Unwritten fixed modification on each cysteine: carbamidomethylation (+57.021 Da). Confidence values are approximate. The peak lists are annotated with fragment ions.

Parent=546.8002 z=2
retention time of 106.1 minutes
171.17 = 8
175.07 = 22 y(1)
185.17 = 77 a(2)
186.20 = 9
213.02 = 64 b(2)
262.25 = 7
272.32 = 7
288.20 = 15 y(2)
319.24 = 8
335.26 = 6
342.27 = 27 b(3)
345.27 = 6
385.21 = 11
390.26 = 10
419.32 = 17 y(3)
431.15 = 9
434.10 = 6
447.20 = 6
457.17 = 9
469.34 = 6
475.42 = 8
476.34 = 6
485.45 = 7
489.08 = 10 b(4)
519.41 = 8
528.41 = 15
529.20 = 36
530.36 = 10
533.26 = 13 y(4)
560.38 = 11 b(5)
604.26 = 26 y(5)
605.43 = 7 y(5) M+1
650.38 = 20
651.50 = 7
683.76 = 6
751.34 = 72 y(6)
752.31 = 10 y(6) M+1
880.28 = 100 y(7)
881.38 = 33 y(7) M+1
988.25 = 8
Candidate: IVEFANMIR
Posterior probability: 99%
Alternative assignments: none in contention
Mods: none | Formula: C49H81N13O13S | Mass error: +5.6 ppm | Share of listed intensity explained: 68% | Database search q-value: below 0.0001 | Source protein: Selenocysteine-specific elongation factor (selB, P14081) | Residues: 550-558 | Species: Escherichia coli | Neutral mass: 1091.586 Da | Order not fixed by the main ion series: I1-V2

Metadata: Material from Escherichia coli was analysed. The sample: material: cells. The protease here was trypsin. The mass spectrometer used was LTQ Orbitrap Elite, with CID as the fragmentation method. MS2 resolution: low (0.5 m/z tolerance).